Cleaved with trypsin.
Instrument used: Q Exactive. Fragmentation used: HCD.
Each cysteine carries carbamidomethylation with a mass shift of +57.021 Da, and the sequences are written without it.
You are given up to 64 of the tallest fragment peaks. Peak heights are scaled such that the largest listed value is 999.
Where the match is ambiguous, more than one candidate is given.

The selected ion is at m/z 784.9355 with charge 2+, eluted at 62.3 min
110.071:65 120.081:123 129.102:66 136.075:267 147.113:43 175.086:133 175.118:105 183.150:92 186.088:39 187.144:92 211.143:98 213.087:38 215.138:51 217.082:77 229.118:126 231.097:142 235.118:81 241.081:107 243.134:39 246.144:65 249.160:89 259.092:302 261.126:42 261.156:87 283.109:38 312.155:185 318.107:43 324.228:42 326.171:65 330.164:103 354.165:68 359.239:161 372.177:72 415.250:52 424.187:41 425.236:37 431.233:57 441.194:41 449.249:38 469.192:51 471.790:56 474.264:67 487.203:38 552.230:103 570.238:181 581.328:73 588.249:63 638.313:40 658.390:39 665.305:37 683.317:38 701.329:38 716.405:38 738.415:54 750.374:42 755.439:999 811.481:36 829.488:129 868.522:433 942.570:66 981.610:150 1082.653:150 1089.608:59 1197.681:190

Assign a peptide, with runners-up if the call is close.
{"EEIDTIIPALDALR": 0.99}

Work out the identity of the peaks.
175.118 is y1 | 183.150 is internal IP-CO | 187.144 is internal TI-CO | 211.143 is internal IP | 215.138 is internal TI | 217.082 is internal DT | 229.118 is internal ID | 231.097 is a2 | 241.081 is b2-H2O | 243.134 is internal EI | 259.092 is b2 | 312.155 is internal IDT-H2O | 324.228 is internal IIP | 330.164 is internal IDT | 354.165 is b3-H2O | 359.239 is y3 | 372.177 is b3 | 469.192 is b4-H2O | 474.264 is y4 | 487.203 is b4 | 570.238 is b5-H2O | 581.328 is internal PALDAL | 588.249 is b5 | 658.390 is y6 | 683.317 is b6-H2O | 701.329 is b6 | 738.415 is y7-NH3 | 755.439 is y7 | 868.522 is y8 | 981.610 is y9 | 1082.653 is y10 | 1197.681 is y11

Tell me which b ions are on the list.
b2, b3, b4, b5 and b6.

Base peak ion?
The ion at m/z 755.439 is y7, corresponding to the last 7 residues (PALDALR), charge 1+.

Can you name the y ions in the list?
y1, y3, y4, y6, y7, y8, y9, y10 and y11.